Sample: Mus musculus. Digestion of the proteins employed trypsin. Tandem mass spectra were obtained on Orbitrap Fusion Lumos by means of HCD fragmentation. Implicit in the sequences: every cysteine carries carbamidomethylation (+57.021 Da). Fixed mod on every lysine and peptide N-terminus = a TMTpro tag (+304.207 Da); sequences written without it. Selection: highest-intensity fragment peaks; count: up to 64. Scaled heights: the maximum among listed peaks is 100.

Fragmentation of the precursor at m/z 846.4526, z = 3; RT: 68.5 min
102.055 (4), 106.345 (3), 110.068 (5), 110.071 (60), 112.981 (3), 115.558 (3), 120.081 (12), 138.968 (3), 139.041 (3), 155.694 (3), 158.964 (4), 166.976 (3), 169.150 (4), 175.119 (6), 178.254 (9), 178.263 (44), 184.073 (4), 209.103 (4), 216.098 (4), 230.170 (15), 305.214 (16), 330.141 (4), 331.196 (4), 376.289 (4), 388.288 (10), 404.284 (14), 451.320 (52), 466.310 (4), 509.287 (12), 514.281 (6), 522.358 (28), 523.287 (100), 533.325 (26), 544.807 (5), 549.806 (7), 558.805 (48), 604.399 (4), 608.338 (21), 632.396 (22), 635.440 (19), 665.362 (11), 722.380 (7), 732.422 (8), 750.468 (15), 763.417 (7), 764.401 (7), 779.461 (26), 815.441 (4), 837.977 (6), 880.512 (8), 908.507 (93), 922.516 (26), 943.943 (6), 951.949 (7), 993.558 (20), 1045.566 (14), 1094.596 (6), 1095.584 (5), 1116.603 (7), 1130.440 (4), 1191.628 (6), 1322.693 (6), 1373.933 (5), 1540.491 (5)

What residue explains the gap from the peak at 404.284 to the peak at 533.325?
Peak-to-peak difference 129.041; matches glutamate (E), residue mass 129.043.

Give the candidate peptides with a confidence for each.
VEVFEHAVNNTAGDDLAK - confident

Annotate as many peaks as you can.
{"b6²⁺": 523.287, "b5": 908.507, "H immonium": 110.071, "y1": 451.320, "b7²⁺": 558.805, "y2": 522.358, "b2": 533.325, "y6": 922.516, "b4": 779.461, "b3": 632.396, "b8²⁺": 608.338, "y7": 993.558, "y3": 635.440, "whole tag": 305.214, "y4": 750.468, "b1": 404.284, "b6": 1045.566, "F immonium": 120.081, "b9²⁺": 665.362, "a5": 880.512, "b11-NH3²⁺": 764.401, "b10²⁺": 722.380, "b7": 1116.603, "b7-H2O²⁺": 549.806, "y10": 1322.693, "y9-NH3": 1191.628, "y8": 1094.596, "b6-H2O²⁺": 514.281, "internal-HA": 209.103, "a3": 604.399, "a1": 376.289, "internal-NNT": 330.141, "y13²⁺": 815.441, "internal-NT": 216.098, "E immonium": 102.055}

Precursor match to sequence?
With a calculated m/z of 846.4546, the error comes to -2.3 ppm.

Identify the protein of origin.
Serine/threonine-protein kinase mTOR (Mtor, Q9JLN9), residues 2284 to 2301.

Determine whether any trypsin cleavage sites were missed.
No missed cleavages.

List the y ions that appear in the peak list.
y1, y2, y3, y4, y6, y7, y8, y10 and y13.